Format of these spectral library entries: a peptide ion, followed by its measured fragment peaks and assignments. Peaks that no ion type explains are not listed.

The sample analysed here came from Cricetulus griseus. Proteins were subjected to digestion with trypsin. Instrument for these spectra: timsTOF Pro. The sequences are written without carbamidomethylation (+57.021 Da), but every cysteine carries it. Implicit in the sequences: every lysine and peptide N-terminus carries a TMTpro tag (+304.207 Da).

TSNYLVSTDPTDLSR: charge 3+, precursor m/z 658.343
m/z 136.077 intensiteit 92 = imm Y
m/z 175.120 intensiteit 20 = y1
m/z 189.087 intensiteit 5 = int ST
m/z 375.233 intensiteit 6 = y3
m/z 401.241 intensiteit 5 = int LVST
m/z 490.264 intensiteit 4 = y4
m/z 493.290 intensiteit 8 = b2
m/z 579.338 intensiteit 7 = a3
m/z 589.323 intensiteit 2 = b3-H2O
m/z 607.334 intensiteit 64 = b3
m/z 670.346 intensiteit 8 = y6-H2O
m/z 671.336 intensiteit 3 = y6-NH3
m/z 688.360 intensiteit 100 = y6
m/z 742.399 intensiteit 27 = a4
m/z 770.398 intensiteit 61 = b4
m/z 803.384 intensiteit 10 = y7
m/z 883.481 intensiteit 17 = b5
m/z 904.433 intensiteit 7 = y8
m/z 991.465 intensiteit 23 = y9
m/z 1090.541 intensiteit 19 = y10
How sure: 0.99